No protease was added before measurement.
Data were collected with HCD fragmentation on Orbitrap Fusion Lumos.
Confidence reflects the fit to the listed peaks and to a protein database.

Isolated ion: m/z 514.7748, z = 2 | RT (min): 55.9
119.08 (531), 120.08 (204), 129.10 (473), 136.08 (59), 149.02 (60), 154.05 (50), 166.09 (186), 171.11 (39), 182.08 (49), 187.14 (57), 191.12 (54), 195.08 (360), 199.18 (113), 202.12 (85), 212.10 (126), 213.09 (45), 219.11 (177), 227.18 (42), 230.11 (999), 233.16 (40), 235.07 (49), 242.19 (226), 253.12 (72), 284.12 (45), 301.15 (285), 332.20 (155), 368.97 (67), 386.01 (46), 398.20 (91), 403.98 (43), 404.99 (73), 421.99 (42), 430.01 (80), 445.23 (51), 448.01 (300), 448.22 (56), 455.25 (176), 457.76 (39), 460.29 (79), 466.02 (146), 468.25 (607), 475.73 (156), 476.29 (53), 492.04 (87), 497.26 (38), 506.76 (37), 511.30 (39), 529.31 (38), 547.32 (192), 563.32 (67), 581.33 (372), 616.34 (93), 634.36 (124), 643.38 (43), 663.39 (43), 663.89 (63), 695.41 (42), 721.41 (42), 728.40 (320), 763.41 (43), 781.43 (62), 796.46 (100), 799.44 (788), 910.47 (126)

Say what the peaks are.
166.09 = y1, 253.12 = y2, 468.25 = y4, 581.33 = y5, 728.40 = y6, 799.44 = y7, 230.11 = b2, 301.15 = b3, 448.22 = b4, 563.32 = y5-H2O, 781.43 = y7-H2O, 910.47 = y8-NH3, 455.25 = y8-H2O++, 212.10 = b2-H2O, 213.09 = b2-NH3, 284.12 = b3-NH3, 202.12 = a2, 191.12 = int(AF-CO), 219.11 = int(AF), 242.19 = int(IK), 332.20 = int(AFI), 460.29 = int(AFIK), 476.29 = int(FIKS), 120.08 = imm. F

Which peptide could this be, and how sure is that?
TQAFIKSSF
Confidence in the match: very strong
Alternatives: nothing close

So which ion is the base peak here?
m/z 230.11 is identified as b2, representing the first 2 residues (TQ), charge 1+.